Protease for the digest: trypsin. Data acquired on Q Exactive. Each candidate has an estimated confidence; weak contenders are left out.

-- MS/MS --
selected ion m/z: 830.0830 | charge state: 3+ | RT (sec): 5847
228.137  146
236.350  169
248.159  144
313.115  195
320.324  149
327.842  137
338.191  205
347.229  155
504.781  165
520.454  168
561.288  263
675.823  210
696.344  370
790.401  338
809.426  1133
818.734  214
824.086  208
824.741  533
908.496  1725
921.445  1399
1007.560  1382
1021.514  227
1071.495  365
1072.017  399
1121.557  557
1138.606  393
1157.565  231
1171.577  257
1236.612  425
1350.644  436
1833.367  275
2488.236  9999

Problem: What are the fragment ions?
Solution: {"248.159": "y2", "338.191": "y6²⁺", "347.229": "y3", "561.288": "y10²⁺", "675.823": "y12²⁺", "696.344": "b7", "790.401": "y7", "809.426": "b8", "824.086": "p-H2O³⁺", "908.496": "b9", "921.445": "y8", "1007.560": "b10", "1071.495": "b20²⁺", "1121.557": "y10", "1138.606": "b11", "1171.577": "b22²⁺", "1236.612": "y11", "1350.644": "y12", "2488.236": "p"}

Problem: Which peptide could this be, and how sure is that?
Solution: [Gln->pyro-Glu]-QSANRGVLVVMNDTVMDGRDVTK
Confidence: 0.99

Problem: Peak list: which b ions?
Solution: b7, b8, b9, b10, b11, b20 and b22.